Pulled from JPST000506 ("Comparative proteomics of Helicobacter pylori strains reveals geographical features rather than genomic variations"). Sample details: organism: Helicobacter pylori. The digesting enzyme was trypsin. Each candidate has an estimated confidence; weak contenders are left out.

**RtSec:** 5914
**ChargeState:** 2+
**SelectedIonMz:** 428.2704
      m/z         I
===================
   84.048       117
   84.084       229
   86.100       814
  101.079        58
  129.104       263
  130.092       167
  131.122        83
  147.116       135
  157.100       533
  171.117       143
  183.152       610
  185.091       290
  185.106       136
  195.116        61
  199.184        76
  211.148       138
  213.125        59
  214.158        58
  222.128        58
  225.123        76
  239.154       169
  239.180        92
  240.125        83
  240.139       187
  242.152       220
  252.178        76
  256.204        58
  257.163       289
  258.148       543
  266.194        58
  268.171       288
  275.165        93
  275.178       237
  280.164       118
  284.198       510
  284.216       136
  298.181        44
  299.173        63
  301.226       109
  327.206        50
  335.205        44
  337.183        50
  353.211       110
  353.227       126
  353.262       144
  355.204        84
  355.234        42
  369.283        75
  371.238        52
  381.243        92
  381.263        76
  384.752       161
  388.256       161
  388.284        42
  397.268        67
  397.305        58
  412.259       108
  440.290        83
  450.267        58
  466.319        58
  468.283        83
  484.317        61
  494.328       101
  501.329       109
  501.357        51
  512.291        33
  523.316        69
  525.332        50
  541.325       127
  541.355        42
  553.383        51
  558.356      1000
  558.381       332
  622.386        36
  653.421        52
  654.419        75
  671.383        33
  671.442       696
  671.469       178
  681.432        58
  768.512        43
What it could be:
- SPIGLLQK: very strong
Theoretical neutral mass: 854.5226 Da
Precursor error: +4.3 ppm
Matched intensity: 43%
Bonds covered: 5 of 7
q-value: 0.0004
Protein: 6-phosphogluconolactonase (pgl, A0ABD7CCV6)
Location: 45-52
Stretches of unproven order: L6-K8
Peak labels: 129.104 y1-H2O, 157.100 a2, 185.091 b2, 257.163 y2-H2O, 258.148 y2-NH3, 280.164 b3-H2O, 284.198 internal-IGL, 298.181 b3, 337.183 b4-H2O, 355.204 b4, 355.234 internal-LLQ, 384.752 y7^2, 388.256 y3, 412.259 internal-GLLQ, 440.290 a5, 450.267 b5-H2O, 468.283 b5, 484.317 y4-NH3, 541.325 y5-NH3, 558.356 y5, 654.419 y6-NH3, 671.442 y6, 768.512 y7